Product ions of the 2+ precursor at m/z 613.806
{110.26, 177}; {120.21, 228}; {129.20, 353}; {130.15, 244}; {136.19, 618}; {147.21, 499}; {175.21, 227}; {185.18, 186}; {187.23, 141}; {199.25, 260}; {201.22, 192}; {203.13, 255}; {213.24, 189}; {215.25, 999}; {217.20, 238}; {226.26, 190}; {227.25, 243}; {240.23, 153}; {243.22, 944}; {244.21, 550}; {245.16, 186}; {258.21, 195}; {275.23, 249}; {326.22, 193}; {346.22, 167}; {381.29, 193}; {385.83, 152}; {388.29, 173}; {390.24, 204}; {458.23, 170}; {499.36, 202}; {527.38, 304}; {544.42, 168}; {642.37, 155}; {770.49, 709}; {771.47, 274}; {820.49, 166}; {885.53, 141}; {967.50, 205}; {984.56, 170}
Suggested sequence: IEVDPEYHPK (high, 99%)
Formula: C56H83N13O18
Intensity explained: 54%
Bond coverage: 6 of 9
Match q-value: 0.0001
Taxon: Apis mellifera
Residues the ladder does not order: I1-E2, P5-E6, H8-P9
Interpreted peaks:
{110.26, 177} [imm(H)]; {120.21, 228} [unknown]; {129.20, 353} [y1-18]; {130.15, 244} [unknown]; {136.19, 618} [imm(Y)]; {147.21, 499} [y1]; {175.21, 227} [unknown]; {185.18, 186} [unknown]; {187.23, 141} [unknown]; {199.25, 260} [unknown]; {201.22, 192} [unknown]; {203.13, 255} [unknown]; {213.24, 189} [unknown]; {215.25, 999} [a2]; {217.20, 238} [unknown]; {226.26, 190} [y2-18]; {227.25, 243} [y2-17]; {240.23, 153} [unknown]; {243.22, 944} [b2]; {244.21, 550} [unknown]; {245.16, 186} [unknown]; {258.21, 195} [unknown]; {275.23, 249} [unknown]; {326.22, 193} [unknown]; {346.22, 167} [unknown]; {381.29, 193} [y3]; {385.83, 152} [y6^2+]; {388.29, 173} [unknown]; {390.24, 204} [unknown]; {458.23, 170} [unknown]; {499.36, 202} [unknown]; {527.38, 304} [unknown]; {544.42, 168} [y4]; {642.37, 155} [unknown]; {770.49, 709} [y6]; {771.47, 274} [y6 M+1]; {820.49, 166} [unknown]; {885.53, 141} [y7]; {967.50, 205} [y8-17]; {984.56, 170} [y8]

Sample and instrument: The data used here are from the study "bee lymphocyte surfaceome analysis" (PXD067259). The analysed material came from Apis mellifera. Proteins were digested with trypsin. How were the spectra acquired? On Orbitrap Exploris 240, using HCD. Fragment m/z values are accurate only to about 0.5.